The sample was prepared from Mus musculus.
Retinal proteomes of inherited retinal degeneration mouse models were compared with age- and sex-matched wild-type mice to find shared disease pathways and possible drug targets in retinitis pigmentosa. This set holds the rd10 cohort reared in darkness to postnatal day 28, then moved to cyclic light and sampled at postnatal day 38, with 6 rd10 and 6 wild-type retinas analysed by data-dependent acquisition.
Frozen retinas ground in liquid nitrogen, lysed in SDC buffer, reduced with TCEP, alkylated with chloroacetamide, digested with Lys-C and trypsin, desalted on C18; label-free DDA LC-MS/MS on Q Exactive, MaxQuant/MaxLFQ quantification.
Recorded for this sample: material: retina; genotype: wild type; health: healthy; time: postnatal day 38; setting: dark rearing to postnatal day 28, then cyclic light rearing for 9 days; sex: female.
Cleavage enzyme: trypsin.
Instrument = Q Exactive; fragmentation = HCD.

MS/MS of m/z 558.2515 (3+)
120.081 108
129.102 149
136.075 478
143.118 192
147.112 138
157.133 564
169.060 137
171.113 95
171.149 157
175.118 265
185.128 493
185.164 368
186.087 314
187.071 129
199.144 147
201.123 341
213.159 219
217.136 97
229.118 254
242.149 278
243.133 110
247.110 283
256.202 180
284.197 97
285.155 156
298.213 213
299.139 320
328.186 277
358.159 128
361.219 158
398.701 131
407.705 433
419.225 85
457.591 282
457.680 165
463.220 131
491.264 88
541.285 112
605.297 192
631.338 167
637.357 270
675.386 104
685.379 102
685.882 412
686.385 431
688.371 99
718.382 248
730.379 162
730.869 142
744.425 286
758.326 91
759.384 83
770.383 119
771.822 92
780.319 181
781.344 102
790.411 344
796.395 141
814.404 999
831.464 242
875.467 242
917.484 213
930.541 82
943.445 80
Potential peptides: {"LGDVYVNDAFGTAHR with a calcium ion in place of two protons (+37.947 Da) (unlocalised)": "30%"}
Precursor neutral mass: 1671.733 Da
Fragment matches: y1 = 175.118 | y5 = 541.285 | y7 = 759.384 | y14^2 = 780.319 | b2 = 171.113 | y14-NH3^2 = 771.822 | a2 = 143.118 | imm(F) = 120.081 | imm(Y) = 136.075